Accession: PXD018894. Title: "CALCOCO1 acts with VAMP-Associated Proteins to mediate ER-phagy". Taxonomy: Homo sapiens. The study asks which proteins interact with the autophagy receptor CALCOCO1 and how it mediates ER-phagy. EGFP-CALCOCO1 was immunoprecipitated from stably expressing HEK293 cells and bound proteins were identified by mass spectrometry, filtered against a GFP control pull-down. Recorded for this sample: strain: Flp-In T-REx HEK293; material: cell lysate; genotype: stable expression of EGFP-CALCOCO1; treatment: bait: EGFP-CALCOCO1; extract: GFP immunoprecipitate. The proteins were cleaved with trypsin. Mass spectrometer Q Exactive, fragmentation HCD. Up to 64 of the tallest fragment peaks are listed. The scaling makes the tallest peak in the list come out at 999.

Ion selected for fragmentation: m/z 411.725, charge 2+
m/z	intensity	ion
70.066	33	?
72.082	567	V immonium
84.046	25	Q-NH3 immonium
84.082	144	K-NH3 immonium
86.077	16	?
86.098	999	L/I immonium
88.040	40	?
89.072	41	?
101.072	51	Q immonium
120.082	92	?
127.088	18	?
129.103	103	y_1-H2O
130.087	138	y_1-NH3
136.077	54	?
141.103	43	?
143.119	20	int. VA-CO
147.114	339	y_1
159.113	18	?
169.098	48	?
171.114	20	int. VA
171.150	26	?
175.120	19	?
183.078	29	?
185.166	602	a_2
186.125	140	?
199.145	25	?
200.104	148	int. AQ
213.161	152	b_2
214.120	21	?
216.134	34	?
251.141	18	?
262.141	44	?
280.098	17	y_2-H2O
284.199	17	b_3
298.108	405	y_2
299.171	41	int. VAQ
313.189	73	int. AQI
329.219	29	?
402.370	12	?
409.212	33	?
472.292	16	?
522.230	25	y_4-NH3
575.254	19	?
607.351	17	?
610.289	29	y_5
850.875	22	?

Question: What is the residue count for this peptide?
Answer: Residue count: 7.

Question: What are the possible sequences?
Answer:
* LVAQIC[+47.9847]K [strong, 90%]